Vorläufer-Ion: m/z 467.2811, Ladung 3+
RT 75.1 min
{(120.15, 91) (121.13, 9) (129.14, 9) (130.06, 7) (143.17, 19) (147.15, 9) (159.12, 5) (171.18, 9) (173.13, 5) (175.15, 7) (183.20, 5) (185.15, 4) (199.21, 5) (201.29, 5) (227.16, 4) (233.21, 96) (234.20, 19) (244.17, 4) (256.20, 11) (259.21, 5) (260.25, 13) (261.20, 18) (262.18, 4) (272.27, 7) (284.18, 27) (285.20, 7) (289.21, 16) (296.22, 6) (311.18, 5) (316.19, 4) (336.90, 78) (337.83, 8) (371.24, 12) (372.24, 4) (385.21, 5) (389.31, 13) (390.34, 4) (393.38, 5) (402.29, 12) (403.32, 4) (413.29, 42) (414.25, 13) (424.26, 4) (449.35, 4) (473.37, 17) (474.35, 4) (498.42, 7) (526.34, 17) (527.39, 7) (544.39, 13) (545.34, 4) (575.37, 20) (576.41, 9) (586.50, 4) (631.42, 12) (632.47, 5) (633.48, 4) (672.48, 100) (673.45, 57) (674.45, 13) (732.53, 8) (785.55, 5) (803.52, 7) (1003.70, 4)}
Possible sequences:
* AVILSLATSAAIGGR [almost certain, 99%]
Mods: none | Formula: C61H110N18O19 | Bond coverage: 11 of 14 | Protein: Dense granule protein 3 (GRA3, B6KEU8) | Position in protein: 138-152 | Species: Toxoplasma gondii | Stretches of unproven order: A1-V2, S5-L6
Ion assignments: 143.17 = a2, 171.18 = b2, 175.15 = y1, 256.20 = a3, 272.27 = y3-NH3, 284.18 = b3, 289.21 = y3, 316.19 = y7^2+, 402.29 = y4, 403.32 = y4 13C, 473.37 = y5, 474.35 = y5 13C, 526.34 = y6-H2O, 544.39 = y6, 545.34 = y6 13C, 631.42 = y7, 632.47 = y7 13C, 732.53 = y8, 803.52 = y9, 1003.70 = y11

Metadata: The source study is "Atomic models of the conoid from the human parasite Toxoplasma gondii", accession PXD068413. The sample is from Toxoplasma gondii. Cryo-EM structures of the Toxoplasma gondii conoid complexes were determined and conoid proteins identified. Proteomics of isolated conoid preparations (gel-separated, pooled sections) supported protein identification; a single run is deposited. Protease: trypsin. Mass spectrometer used: Orbitrap Eclipse. Fragments were measured at unit resolution, so match them within 0.5 m/z.